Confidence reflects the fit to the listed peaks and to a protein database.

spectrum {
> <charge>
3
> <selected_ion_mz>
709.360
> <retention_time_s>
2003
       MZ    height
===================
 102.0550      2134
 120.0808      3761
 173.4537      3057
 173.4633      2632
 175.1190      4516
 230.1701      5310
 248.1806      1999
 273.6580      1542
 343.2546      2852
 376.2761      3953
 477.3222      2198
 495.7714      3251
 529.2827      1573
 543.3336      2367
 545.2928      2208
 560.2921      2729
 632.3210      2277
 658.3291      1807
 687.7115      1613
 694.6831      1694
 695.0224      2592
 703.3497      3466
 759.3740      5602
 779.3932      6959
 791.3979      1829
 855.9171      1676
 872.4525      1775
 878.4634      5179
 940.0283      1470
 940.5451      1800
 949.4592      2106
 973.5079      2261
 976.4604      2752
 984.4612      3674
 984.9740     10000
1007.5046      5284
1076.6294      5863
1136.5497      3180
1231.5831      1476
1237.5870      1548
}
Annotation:
175.1190,y1
273.6580,y4(2+)
495.7714,y8(2+)
560.2921,y9(2+)
791.3979,y13(2+)
855.9171,y14(2+)
545.2928,b2
632.3210,b3
779.3932,b4
878.4634,b5
1007.5046,b6
1136.5497,b7
1237.5870,b8
529.2827,y4-17
658.3291,y5-17
759.3740,y6-17
872.4525,y7-17
973.5079,y8-17
1231.5831,y10-17
102.0550,imm(E)
120.0808,imm(F)
230.1701,intact tag
Peptide matches:
#1 [TMT6plex]-WESFVEETLTETNRR (90%)
Formula: C90[13C]4H145N24[15N]O31
Monoisotopic mass: 2125.0643 Da
Matched intensity: 55%
Backbone bonds with an ion: 10 of 14
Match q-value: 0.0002
Protein: Serine/threonine-protein phosphatase 6 regulatory subunit 2 (PPP6R2, O75170)
Location: 515-529

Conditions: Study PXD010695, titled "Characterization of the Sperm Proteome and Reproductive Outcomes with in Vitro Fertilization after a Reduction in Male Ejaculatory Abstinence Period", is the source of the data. Taxonomy: Homo sapiens. Sample conditions: material: sperm from semen; clinical group: normal. The sample was digested using trypsin. Note that the data were acquired on Orbitrap Fusion with HCD fragmentation.